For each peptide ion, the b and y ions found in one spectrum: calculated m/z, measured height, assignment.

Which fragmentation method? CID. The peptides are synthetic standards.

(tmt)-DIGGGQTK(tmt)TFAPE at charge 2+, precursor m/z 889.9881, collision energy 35
767.935/100 <b11 2+>; 732.417/52 <b10 2+>; 717.893/12 <y12 2+>;
658.882/10 <b9 2+>; 608.359/7 <b8 2+>; 345.197/5 <b1>;
816.461/4 <b12 2+>; 1321.695/4 <y11>; 458.281/3 <b2>;
757.404/3 <b6>; 858.452/3 <b7>; 1434.779/3 <y12>;
1534.863/3 <b11>; 515.303/2 <b3>; 921.524/2 <y6>;
1022.572/2 <y7>; 572.324/1 <b4>; 629.346/1 <b5>;
1207.652/1 <y9>; 1264.673/1 <y10>

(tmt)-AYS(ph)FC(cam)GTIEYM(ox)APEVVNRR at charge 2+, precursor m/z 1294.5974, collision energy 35
1250.631/100 <y10>; 979.467/37 <y16 2+>; 1338.564/28 <b9>;
1207.542/26 <b18 2+>; 869.495/22 <y7>; 940.532/21 <y8>;
1209.521/21 <b8>; 643.400/19 <y5>; 1087.568/14 <y9>;
938.368/12 <b5>; 1062.966/10 <y17 2+>; 1144.497/10 <y18 2+>;
1379.674/9 <y11>; 464.271/8 <b2>; 1648.663/8 <b11>;
1650.827/8 <y14>; 1957.926/8 <y16>; 1096.437/7 <b7>;
1593.805/7 <y13>; 1810.857/7 <y15>; 995.390/6 <b6>;
1492.758/6 <y12>; 1501.627/6 <b10>; 625.819/5 <y10 2+>;
631.269/5 <b3>; 1719.700/5 <b12>; 746.882/4 <y12 2+>;
905.932/4 <y15 2+>; 544.331/3 <y4>; 1945.795/3 <b14>;
690.340/2 <y11 2+>; 778.337/2 <b4>; 797.406/2 <y13 2+>;
445.263/1 <y3>; 772.442/1 <y6>

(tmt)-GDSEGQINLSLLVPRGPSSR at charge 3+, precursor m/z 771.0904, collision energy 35
756.411/100 <y7>; 754.949/81 <y14 2+>; 955.526/45 <y18 2+>;
803.373/17 <b6>; 847.489/17 <y16 2+>; 402.219/15 <b2>;
968.564/15 <y9>; 675.315/13 <b5>; 584.844/11 <y11 2+>;
618.293/11 <b4>; 912.010/11 <y17 2+>; 1069.076/11 <b19 2+>;
489.251/9 <b3>; 659.358/9 <y6>; 698.407/9 <y13 2+>;
916.457/9 <b7>; 1013.040/9 <y19 2+>; 1030.500/9 <b8>;
641.385/6 <y12 2+>; 855.480/6 <y8>; 905.007/6 <b15 2+>;
933.518/6 <b16 2+>; 1143.584/6 <b9>; 428.243/4 <y8 2+>;
484.785/4 <y9 2+>; 503.257/4 <y5>; 541.327/4 <y10 2+>;
818.978/4 <y15 2+>; 982.044/4 <b17 2+>; 1025.560/4 <b18 2+>;
378.709/2 <y7 2+>; 1081.648/2 <y10>; 1230.616/2 <b10>;
1555.853/2 <b13>

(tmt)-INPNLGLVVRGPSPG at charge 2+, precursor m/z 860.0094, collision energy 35
1262.722/100 <y13>; 1376.765/70 <y14>; 457.297/48 <b2>;
938.542/43 <y10>; 773.967/31 <b13 2+>; 1051.626/28 <y11>;
343.254/27 <b1>; 653.414/26 <b10 2+>; 668.393/23 <b4>;
951.582/23 <b7>; 1050.651/23 <b8>; 1149.719/21 <b9>;
822.493/20 <b14 2+>; 838.498/20 <b6>; 669.368/19 <y7>;
781.477/17 <b5>; 768.436/16 <y8>; 570.299/11 <y6>;
681.925/9 <b11 2+>; 1165.669/9 <y12>; 881.520/8 <y9>;
554.350/7 <b3>; 1305.820/4 <b10>; 414.198/3 <y5>;
730.451/3 <b12 2+>; 1546.927/2 <b13>; 357.177/1 <y4>;
526.317/1 <y11 2+>; 583.338/1 <y12 2+>; 631.864/1 <y13 2+>;
688.886/1 <y14 2+>; 1362.842/1 <b11>

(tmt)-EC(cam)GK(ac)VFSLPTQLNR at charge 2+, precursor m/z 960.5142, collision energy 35
928.521/100 <y8>; 728.405/60 <y6>; 1174.658/51 <y10>;
746.370/40 <b4>; 845.439/39 <b5>; 1075.589/35 <y9>;
1192.623/26 <b8>; 1079.539/20 <b7>; 992.507/17 <b6>;
1561.816/13 <y13>; 841.489/12 <y7>; 1401.785/9 <y12>;
519.243/8 <b2>; 359.213/7 <b1>; 576.265/4 <b3>;
1344.763/4 <y11>; 1745.909/4 <b13>; 530.305/3 <y4>;
1518.782/3 <b11>; 402.246/2 <y3>; 587.833/2 <y10 2+>;
816.437/2 <b12 2+>; 1631.866/2 <b12>; 631.352/1 <y5>;
645.342/1 <b9 2+>; 701.396/1 <y12 2+>; 1390.724/1 <b10>